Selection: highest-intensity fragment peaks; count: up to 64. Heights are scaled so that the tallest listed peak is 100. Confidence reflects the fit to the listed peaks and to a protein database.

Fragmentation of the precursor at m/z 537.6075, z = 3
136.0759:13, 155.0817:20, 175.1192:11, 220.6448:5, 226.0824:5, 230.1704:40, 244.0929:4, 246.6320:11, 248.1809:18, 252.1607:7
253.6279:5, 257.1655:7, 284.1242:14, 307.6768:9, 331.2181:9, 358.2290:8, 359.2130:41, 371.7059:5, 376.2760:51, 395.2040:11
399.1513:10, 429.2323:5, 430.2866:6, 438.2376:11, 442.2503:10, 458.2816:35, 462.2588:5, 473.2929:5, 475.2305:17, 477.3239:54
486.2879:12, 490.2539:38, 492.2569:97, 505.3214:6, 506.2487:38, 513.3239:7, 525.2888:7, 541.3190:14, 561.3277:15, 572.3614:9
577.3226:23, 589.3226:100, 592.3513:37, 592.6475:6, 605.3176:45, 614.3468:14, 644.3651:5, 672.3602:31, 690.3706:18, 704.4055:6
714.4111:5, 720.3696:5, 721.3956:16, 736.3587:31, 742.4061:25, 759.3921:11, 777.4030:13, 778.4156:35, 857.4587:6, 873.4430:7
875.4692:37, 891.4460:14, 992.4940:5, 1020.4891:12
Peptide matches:
1. (tmt)-EVMTSNEVPGYR 99%
PTMs: a TMT 6/10/11-plex tag on the N-terminus
Monoisotopic mass: 1609.7973 Da
Mass error: +2.1 ppm
Intensity explained: 44%
From protein: Scavenger receptor class B member 1 (emp, Q8IGY0)
Protein positions: 382-393
Measured neutral mass: 1609.801 Da
Assigned peaks:
136.0759: immonium Y
175.1192: y1+
230.1704: tag ion
246.6320: y4++
331.2181: a1+
359.2130: b1+
395.2040: y3+
430.2866: a2+
458.2816: b2+
475.2305: y4-NH3+
492.2569: y4+
561.3277: a3+
589.3226: b3+
672.3602: b4-H2O+
690.3706: b4+
720.3696: y6+
759.3921: b5-H2O+
777.4030: b5+
873.4430: b6-H2O+
891.4460: b6+
992.4940: a7+
1020.4891: b7+
Likely interfering peptide: (tmt)-EM(ox)VMPGEDTK(tmt), charge 3, m/z 537.61; its peaks: y1+ 376.2760, y2+ 477.3239, b2+ 506.2487, y3+ 592.3513, b3+ 605.3176, y4+ 721.3956, b4+ 736.3587, y5+ 778.4156, y6+ 875.4692

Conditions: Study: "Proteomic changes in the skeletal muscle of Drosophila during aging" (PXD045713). The sample analysed here came from Drosophila melanogaster. Sample details: run type: fraction series; strain: w1118; material: thorax (skeletal muscle), male; mixed conditions: age 1 week and 8 weeks; fraction: 7. The proteins had been digested by trypsin. The peptide ions were fragmented by HCD; the mass spectrometer was Orbitrap Fusion.